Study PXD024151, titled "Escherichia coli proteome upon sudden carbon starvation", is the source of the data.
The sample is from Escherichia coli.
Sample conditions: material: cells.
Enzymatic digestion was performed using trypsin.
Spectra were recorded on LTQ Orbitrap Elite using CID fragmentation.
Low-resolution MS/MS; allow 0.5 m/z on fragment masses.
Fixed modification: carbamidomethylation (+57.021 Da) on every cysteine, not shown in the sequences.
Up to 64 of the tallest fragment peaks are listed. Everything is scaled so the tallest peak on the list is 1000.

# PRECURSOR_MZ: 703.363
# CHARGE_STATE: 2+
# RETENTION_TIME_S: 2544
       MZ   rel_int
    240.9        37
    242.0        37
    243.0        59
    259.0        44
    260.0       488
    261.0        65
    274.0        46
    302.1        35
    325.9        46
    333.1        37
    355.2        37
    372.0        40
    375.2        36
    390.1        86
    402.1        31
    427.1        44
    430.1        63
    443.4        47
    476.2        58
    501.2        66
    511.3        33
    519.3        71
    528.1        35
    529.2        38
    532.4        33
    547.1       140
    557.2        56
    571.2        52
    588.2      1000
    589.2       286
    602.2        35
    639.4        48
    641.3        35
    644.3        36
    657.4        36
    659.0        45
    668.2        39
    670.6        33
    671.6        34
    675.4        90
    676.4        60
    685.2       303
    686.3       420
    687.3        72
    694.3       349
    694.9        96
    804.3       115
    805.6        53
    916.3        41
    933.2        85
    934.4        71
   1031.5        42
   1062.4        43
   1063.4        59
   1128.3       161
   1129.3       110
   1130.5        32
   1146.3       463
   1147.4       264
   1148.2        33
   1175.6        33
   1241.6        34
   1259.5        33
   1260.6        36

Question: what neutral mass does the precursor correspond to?
Evaluating 2 × (m/z − 1.00728) gives 1404.711 Da.

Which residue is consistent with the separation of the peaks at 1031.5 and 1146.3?
Observed difference: 114.8. Matching residue: aspartate (D). Residue mass: 115.0.

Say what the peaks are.
260.0 y2, 375.2 y3, 476.2 y4, 547.1 y5, 675.4 y6, 804.3 y7, 933.2 y8, 1062.4 y9, 1175.6 y10, 588.2 y10^2, 602.2 b5, 1031.5 b9, 1146.3 b10, 242.0 y2-H2O, 243.0 y2-NH3, 529.2 y5-H2O, 657.4 y6-H2O, 916.3 y8-NH3, 325.9 b3-H2O, 1128.3 b10-H2O, 694.3 p-H2O^2, 1147.4 b10 M+1

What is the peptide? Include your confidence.
ETLEEEKATDIK [99%]

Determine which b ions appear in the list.
b5, b9 and b10.

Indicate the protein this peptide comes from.
Protein YciF (yciF, P21362), residues 138 to 149.

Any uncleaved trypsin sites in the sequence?
Cleavage was missed after K7, for a total of 1.

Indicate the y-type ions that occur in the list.
y2, y3, y4, y5, y6, y7, y8, y9 and y10.